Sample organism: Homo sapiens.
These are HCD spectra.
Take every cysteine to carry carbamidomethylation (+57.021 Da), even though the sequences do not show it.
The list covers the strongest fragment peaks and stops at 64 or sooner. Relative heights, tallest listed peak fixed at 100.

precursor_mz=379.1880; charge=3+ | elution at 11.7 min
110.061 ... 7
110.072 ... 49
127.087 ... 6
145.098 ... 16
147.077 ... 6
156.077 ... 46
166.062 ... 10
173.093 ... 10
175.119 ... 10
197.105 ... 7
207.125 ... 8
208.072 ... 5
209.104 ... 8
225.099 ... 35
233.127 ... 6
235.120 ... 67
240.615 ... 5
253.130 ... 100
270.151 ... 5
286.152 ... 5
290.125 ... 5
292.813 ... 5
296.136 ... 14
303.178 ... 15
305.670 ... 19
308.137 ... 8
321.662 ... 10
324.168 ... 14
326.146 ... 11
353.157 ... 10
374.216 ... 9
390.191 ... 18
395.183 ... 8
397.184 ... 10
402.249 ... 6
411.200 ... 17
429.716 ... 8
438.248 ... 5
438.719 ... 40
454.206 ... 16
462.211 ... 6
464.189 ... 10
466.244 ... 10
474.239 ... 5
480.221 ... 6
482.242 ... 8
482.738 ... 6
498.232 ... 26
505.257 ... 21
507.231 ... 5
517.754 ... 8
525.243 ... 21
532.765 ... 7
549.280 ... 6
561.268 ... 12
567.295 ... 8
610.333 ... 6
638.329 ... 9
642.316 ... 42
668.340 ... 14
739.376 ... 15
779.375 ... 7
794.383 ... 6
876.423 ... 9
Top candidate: ATSHAGLSSAPH [firm, 99%]
PTMs: none
Chemical formula: C47H74N16O17
Explained intensity: 64%
Bonds covered: 11 of 11
From protein: Ankyrin repeat domain-containing protein 55 (ANKRD55, Q3KP44)
Location: 453-464
Species: Homo sapiens
Observed mass: 1134.542 Da
Residues the ladder does not order: none
Labelled peaks: 110.07 [imm. H], 145.10 [a2], 156.08 [y1], 173.09 [b2], 197.11 [int SH-CO], 209.10 [int HA], 225.10 [int SH], 235.12 [y2-H2O], 240.62 [y5-H2O 2+], 253.13 [y2], 296.14 [int SHA], 308.14 [int TSH-H2O], 324.17 [y3], 326.15 [int TSH], 353.16 [int SHAG], 397.18 [b4], 411.20 [y4], 429.72 [y9-H2O 2+], 438.72 [y9 2+], 480.22 [y5-H2O], 482.24 [y10 2+], 498.23 [y5], 507.23 [b6-H2O], 525.24 [b6], 532.77 [y11 2+], 610.33 [a7], 638.33 [b7], 668.34 [y7], 739.38 [y8], 794.38 [b9-H2O]